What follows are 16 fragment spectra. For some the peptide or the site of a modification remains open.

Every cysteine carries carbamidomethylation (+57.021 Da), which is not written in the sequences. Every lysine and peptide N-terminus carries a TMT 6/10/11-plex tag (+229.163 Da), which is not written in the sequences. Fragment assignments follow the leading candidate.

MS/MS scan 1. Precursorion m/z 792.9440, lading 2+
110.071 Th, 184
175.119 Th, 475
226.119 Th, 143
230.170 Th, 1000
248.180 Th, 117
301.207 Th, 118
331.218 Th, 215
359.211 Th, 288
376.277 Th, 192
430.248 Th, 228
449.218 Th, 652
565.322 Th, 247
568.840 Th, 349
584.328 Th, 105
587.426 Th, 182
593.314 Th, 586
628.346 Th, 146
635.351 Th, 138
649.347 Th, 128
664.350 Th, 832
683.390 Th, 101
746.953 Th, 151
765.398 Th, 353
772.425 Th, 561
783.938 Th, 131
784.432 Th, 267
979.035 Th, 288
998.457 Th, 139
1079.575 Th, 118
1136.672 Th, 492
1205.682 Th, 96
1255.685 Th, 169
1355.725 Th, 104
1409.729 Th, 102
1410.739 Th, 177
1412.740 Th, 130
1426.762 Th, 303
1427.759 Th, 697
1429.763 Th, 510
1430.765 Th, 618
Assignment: no peptide assigned

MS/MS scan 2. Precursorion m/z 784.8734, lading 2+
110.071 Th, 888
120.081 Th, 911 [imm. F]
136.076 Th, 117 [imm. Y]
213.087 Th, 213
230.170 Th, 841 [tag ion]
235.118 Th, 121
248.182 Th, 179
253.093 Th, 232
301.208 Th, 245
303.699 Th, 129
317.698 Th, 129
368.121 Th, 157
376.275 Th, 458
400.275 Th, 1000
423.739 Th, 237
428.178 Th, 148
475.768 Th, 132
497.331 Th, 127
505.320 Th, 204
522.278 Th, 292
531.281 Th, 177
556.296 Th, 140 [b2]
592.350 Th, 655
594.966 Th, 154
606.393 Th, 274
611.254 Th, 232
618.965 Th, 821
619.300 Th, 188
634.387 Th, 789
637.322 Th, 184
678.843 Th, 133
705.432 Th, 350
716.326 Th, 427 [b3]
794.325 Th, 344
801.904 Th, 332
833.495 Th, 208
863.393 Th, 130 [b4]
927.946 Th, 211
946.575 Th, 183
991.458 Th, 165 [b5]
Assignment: YYCFQGNQFL (possible)

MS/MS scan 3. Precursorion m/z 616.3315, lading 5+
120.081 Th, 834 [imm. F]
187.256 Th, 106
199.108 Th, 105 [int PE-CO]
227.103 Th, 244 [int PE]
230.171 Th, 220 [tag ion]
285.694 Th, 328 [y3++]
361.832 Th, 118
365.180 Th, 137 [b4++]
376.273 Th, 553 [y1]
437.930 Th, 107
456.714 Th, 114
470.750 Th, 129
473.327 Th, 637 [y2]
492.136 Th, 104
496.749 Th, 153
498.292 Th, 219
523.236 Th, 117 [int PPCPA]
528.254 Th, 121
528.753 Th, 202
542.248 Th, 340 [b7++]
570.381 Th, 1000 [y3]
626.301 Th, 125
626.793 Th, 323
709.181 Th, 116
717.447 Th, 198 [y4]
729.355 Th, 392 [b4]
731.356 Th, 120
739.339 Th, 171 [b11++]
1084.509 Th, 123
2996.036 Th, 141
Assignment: THTCPPCPAPELLGGPSVFLFPPK (probable)
Monoisotopic mass: 3076.6284 Da | Bond coverage: 7 of 23

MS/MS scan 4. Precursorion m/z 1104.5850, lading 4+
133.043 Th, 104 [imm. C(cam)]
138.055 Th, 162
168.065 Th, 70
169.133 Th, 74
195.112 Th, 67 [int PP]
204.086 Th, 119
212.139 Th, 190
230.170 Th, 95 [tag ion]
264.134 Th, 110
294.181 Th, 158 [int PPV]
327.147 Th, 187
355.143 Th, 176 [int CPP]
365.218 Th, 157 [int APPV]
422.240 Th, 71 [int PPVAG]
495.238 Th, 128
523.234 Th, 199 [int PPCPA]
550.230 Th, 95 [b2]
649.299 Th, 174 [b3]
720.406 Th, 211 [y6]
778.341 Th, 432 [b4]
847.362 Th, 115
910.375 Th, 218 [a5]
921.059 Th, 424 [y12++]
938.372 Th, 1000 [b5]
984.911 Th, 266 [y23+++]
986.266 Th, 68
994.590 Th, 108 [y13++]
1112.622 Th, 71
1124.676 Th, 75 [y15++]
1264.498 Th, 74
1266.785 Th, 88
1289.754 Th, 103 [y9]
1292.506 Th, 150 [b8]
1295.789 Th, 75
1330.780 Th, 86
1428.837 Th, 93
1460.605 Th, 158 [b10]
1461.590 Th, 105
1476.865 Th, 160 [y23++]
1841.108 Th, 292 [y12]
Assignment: CCVECPPCPAPPVAGPSVFLFPPKPKDTLMISR as its M+3 isotope (probable)
Monoisotopic mass: 4411.2996 Da | Bond coverage: 11 of 32

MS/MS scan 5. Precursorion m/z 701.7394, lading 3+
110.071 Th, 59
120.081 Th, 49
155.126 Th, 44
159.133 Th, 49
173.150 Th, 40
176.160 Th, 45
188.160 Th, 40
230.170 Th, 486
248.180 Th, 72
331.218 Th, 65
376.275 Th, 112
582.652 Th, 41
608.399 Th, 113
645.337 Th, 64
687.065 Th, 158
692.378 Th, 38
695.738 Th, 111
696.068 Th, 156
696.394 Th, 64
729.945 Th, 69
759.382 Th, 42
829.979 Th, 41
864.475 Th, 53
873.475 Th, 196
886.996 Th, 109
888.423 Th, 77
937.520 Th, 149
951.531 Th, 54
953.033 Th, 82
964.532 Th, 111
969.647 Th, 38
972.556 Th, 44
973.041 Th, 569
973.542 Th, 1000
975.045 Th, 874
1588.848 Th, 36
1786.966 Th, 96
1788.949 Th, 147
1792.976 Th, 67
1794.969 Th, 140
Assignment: no confident match

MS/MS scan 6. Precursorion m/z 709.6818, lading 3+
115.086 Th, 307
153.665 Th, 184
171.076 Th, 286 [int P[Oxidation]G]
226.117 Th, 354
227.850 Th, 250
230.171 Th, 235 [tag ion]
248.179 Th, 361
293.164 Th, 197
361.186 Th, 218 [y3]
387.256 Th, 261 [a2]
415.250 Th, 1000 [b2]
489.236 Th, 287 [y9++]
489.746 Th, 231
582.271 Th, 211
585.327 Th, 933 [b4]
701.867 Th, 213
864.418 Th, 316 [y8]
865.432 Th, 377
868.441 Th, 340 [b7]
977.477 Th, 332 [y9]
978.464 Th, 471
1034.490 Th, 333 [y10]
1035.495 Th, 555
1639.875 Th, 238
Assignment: GQP[Oxidation]GP[Oxidation]P[Oxidation]GPQGP[Oxidation]P[Oxidation]GIGYEGR (possible)

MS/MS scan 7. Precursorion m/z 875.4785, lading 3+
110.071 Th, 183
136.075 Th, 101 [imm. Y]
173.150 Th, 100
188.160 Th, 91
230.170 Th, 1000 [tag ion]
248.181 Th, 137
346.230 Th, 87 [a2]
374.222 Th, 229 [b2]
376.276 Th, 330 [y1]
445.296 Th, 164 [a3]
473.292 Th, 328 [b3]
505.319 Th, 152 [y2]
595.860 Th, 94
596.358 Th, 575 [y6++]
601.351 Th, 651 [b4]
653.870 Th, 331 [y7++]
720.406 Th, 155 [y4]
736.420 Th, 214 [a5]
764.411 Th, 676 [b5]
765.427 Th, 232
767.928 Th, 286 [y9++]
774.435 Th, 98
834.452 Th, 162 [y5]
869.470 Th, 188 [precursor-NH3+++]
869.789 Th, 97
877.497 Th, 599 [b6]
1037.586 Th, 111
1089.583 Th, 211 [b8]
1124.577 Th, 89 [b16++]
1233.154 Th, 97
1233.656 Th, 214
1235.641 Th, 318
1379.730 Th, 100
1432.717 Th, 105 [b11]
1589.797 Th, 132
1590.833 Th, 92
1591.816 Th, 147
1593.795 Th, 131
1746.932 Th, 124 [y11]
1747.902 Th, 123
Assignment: GSVQYLPDLDDKNSQEK as its M+1 isotope (confident)
Monoisotopic mass: 2622.4109 Da | Bond coverage: 12 of 16

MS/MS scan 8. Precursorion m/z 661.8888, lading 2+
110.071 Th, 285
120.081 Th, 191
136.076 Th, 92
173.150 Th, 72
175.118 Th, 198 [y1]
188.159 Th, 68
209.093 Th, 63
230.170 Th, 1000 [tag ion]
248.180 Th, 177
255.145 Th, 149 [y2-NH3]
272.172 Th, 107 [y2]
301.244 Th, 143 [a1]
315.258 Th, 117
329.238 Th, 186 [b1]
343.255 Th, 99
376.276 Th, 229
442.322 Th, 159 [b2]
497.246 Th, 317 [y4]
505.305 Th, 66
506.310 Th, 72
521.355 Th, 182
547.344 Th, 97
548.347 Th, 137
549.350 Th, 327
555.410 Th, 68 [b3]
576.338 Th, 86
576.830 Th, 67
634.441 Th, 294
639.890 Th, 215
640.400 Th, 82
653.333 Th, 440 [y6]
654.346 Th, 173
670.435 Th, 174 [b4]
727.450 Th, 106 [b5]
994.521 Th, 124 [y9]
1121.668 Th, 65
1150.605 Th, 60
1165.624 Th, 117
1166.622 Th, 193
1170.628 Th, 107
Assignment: VLLDGVQN[Ammonia-loss]PR (unlikely) / VLLDGVQ[Ammonia-loss]NPR (unlikely)
The peaks do not settle the modification site.

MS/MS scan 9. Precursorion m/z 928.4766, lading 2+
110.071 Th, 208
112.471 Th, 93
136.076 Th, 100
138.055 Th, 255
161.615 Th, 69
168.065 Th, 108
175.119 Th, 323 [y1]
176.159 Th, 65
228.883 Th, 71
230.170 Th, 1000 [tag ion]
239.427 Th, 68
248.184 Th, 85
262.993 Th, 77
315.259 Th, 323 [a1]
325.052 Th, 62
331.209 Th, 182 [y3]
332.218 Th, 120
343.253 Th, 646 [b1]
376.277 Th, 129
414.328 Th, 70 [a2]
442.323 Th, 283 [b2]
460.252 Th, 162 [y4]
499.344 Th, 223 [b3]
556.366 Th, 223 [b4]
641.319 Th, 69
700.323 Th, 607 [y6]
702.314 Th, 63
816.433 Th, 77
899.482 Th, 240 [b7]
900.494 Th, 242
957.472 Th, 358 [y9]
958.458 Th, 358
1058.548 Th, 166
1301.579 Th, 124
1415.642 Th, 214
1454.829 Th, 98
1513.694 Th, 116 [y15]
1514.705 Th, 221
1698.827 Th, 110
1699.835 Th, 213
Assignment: LVGGPMDASVE[Dehydrated]EEGVR (possible) / LVGGPMDASVEE[Dehydrated]EGVR (possible) / LVGGPMDAS[Dehydrated]VEEEGVR (unlikely)
The peaks do not settle the modification site.

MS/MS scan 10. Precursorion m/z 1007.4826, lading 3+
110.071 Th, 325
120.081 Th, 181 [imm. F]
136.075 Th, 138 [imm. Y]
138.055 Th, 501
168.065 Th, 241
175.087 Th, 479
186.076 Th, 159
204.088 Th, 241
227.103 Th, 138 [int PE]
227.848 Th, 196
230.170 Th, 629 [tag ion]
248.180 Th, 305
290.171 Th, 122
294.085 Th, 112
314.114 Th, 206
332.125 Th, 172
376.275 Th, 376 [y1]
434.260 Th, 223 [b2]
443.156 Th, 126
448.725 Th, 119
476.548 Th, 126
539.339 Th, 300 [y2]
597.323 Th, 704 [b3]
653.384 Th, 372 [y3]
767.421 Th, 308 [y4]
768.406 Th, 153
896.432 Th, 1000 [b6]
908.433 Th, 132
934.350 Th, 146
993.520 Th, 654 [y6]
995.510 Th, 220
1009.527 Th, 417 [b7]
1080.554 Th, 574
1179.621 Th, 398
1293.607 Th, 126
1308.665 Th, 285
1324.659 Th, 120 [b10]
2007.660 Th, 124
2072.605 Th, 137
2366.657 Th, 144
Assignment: GFYPSDISVEWESN[Deamidated]GQPENNYK as its M+1 isotope (probable)
Monoisotopic mass: 3018.4289 Da | Bond coverage: 10 of 21

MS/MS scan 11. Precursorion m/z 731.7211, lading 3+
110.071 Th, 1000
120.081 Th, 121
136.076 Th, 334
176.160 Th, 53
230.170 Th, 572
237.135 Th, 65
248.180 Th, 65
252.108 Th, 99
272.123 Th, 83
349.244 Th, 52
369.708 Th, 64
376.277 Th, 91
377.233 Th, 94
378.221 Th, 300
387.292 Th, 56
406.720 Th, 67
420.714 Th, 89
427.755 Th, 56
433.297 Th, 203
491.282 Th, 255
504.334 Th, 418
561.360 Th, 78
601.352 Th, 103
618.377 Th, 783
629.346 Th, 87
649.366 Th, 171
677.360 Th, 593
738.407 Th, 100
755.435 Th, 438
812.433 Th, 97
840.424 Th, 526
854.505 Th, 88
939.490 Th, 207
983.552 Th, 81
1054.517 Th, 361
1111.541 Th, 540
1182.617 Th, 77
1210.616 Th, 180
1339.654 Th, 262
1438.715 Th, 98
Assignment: unidentified

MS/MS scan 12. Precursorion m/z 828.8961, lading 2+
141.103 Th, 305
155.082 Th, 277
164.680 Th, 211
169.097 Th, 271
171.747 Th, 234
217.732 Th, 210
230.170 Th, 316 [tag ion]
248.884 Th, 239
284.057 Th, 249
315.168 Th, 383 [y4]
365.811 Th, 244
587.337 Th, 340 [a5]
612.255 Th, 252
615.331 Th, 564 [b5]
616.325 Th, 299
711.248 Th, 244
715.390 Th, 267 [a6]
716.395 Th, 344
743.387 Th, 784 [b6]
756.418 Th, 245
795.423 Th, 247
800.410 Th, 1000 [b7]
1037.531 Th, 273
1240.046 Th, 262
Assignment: GEAGAQGPM[Oxidation]GPSGPAGA (likely) / GEAGAQGPMGP[Oxidation]SGPAGA (unlikely) / GEAGAQGP[Oxidation]MGPSGPAGA (unlikely)
The peaks do not settle the modification site.

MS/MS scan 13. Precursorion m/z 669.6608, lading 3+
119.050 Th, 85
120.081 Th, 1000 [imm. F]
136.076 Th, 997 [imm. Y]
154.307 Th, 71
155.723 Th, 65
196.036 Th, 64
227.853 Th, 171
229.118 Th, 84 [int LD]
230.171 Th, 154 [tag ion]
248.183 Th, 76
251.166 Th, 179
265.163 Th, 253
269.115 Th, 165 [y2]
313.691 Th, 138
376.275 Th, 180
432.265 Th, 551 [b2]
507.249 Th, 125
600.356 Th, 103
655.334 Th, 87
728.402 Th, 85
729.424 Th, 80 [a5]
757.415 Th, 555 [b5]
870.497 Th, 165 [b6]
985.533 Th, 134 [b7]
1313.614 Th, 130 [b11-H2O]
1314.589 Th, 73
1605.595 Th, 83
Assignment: TTPPMLDSDGSFFLYS (probable)
Monoisotopic mass: 2005.9546 Da | Bond coverage: 5 of 15

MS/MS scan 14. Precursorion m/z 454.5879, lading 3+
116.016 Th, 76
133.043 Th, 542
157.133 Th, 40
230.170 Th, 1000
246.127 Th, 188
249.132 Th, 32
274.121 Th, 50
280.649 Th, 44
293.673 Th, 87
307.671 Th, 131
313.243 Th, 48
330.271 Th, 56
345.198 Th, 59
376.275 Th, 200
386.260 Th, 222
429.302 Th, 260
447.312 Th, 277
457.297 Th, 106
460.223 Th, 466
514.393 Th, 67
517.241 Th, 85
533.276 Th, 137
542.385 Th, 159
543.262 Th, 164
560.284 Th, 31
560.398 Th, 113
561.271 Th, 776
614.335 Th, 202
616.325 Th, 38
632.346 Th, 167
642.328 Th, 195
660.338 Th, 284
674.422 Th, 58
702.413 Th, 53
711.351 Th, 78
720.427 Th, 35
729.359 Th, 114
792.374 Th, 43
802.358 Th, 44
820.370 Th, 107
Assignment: no reliable match

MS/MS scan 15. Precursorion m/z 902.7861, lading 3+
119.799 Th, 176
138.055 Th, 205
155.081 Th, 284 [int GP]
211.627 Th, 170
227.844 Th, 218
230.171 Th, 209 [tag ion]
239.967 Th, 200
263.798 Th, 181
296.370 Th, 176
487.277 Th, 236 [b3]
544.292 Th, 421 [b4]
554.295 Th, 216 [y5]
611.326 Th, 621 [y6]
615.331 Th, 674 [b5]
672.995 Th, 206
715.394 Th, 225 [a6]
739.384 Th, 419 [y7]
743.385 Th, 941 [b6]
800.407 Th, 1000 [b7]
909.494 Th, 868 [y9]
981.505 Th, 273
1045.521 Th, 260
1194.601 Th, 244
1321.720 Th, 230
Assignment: GEAGAQGPM[Oxidation]GPSGPAGARGIQGPQGPR as its M+3 isotope (possible) / GEAGAQGP[Oxidation]MGPSGPAGARGIQGPQGPR as its M+3 isotope (unlikely) / GEAGAQGPMGP[Oxidation]SGPAGARGIQGPQGPR as its M+3 isotope (unlikely) / GEAGAQGPMGPSGP[Oxidation]AGARGIQGPQGPR as its M+3 isotope (unlikely)
The peaks do not settle the modification site.

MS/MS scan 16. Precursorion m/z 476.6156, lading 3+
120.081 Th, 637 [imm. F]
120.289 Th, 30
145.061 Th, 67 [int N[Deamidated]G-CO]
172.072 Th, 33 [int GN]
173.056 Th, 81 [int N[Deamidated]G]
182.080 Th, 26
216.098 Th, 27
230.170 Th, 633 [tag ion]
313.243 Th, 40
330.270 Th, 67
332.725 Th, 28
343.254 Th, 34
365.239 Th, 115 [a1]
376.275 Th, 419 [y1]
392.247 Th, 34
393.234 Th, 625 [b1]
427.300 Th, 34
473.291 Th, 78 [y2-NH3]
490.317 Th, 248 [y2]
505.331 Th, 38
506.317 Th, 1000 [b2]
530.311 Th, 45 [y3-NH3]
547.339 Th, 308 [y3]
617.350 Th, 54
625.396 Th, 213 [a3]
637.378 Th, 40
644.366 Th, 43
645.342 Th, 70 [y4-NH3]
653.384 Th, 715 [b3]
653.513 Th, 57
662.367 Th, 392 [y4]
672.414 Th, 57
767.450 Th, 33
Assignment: YLFLN[Deamidated]GNK (probable)
Monoisotopic mass: 1426.8226 Da | Bond coverage: 7 of 7

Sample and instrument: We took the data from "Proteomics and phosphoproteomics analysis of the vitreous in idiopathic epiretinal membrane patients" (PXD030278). Biological source: Homo sapiens. Recorded for this sample: material: vitreous humor. Proteins were proteolysed with trypsin. Peptides were fragmented with HCD and the spectra were recorded on Orbitrap Exploris 480.